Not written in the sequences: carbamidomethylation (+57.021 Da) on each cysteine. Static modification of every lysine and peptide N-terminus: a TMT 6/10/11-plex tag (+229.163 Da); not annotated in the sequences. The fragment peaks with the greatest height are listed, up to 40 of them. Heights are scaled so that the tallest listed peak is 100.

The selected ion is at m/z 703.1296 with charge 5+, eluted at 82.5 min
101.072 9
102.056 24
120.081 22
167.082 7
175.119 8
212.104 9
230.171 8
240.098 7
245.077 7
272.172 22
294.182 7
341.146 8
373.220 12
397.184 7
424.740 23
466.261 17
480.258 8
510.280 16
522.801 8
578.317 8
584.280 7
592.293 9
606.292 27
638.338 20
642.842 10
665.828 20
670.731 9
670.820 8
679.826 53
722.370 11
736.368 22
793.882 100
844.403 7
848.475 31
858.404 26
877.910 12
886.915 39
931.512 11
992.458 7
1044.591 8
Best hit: YSEERESTFLDEGPNEQEIT(ph)PLQHTPR
Reliability: 0.99
PTMs: phosphorylation on T20; Elemental formula: C145[13C]4H229N39[15N]O56P; Theoretical neutral mass: 3510.6143 Da; Share of listed intensity explained: 84%; Cleavages seen: 13 of 26; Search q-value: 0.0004; Source protein: Microtubule-associated protein 1A (Map1a, Q9QYR6); Position in protein: 1693-1719; Taxon: Mus musculus; Observed mass: 3510.612 Da; Order not shown by the fragments: Y1-T8, P14-N15, E16-T20, P21-L22
Peak labels:
101.072 9 Q immonium
102.056 24 E immonium
120.081 22 F immonium
167.082 7 ?
175.119 8 y(1)
212.104 9 PN internal
230.171 8 intact tag
240.098 7 ?
245.077 7 DE internal
272.172 22 y(2)
294.182 7 ?
341.146 8 PNE internal
373.220 12 y(3)
397.184 7 ?
424.740 23 y(7)++
466.261 17 y(8)-H3PO4++
480.258 8 LQHT internal
510.280 16 y(4)
522.801 8 y(9)-H3PO4++
578.317 8 ?
584.280 7 ?
592.293 9 ?
606.292 27 b(8)++
638.338 20 y(5)
642.842 10 ?
665.828 20 ?
670.731 9 ?
670.820 8 b(9)-H2O++
679.826 53 b(9)++
722.370 11 ?
736.368 22 b(10)++
793.882 100 b(11)++
844.403 7 ?
848.475 31 y(7)
858.404 26 b(12)++
877.910 12 b(13)-H2O++
886.915 39 b(13)++
931.512 11 y(8)-H3PO4
992.458 7 b(15)++
1044.591 8 y(9)-H3PO4

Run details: The sample analysed here came from Mus musculus. Recorded for this sample: method: TMT labelled, phosphopeptide enrichment, LC-MS/MS. Proteolytic enzyme: trypsin. Note that fragmentation was by HCD.